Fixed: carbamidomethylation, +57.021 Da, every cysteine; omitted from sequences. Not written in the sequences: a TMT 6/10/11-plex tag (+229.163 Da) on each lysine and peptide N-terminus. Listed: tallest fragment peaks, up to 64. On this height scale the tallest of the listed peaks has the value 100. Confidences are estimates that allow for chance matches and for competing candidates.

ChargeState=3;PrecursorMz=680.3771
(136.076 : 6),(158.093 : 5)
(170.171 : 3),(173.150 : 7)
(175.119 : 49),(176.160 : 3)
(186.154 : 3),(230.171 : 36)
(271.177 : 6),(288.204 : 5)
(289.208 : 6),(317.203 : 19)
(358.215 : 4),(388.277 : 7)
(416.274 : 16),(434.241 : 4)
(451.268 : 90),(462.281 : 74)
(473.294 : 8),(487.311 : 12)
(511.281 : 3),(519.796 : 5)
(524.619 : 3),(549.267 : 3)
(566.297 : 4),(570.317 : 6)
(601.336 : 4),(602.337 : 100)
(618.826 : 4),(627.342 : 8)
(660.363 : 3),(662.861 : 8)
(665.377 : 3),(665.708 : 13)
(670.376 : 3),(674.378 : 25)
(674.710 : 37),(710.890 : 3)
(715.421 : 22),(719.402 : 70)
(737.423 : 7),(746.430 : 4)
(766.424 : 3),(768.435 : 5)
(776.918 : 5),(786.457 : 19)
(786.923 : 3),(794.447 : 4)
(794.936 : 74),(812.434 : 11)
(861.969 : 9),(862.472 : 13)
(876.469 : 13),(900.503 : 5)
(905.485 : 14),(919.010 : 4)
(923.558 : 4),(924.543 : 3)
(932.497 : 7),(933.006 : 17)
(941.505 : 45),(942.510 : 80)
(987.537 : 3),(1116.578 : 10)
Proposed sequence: SVADLANTN[+0.9840]KDYLR
ID confidence: 0.99
Modified residues: deamidation on N9 | Monoisotopic mass: 2038.1101 Da | Mass error: -0.3 ppm | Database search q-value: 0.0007 | Neutral mass: 2038.109 Da | Order taken from the database: none
Marked peaks:
  136.076 imm(Y)
  158.093 y_1-NH3
  175.119 y_1
  230.171 cleaved tag
  271.177 y_2-NH3
  288.204 y_2
  289.208 a_1
  317.203 b_1
  388.277 a_2
  416.274 b_2
  434.241 y_3-NH3
  451.268 y_3
  462.281 y_5 2+
  473.294 internal N[+0.9840]K
  487.311 b_3
  511.281 y_6-NH3 2+
  519.796 y_6 2+
  549.267 y_4-NH3
  566.297 y_4
  570.317 y_7 2+
  602.337 b_4
  618.826 y_8-NH3 2+
  627.342 y_8 2+
  662.861 y_9 2+
  674.378 prec-H2O 3+
  674.710 prec-NH3 3+
  710.890 y_10-NH3 2+
  715.421 b_5
  719.402 y_10 2+
  737.423 b_10 2+
  776.918 y_11 2+
  786.457 b_6
  794.936 b_11 2+
  812.434 y_12 2+
  861.969 y_13 2+
  862.472 y_13 2+ iso1
  876.469 b_12 2+
  900.503 b_7
  923.558 y_5
  933.006 b_13 2+
  1116.578 b_9

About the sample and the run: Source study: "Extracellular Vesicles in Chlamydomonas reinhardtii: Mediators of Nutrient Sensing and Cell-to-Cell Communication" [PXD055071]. Species: Chlamydomonas reinhardtii. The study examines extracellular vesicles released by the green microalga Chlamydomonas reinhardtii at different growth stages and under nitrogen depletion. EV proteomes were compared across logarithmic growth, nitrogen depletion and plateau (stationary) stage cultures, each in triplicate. The protein sample was treated with trypsin for digestion. Fragment spectra were generated by HCD and measured on Orbitrap Fusion.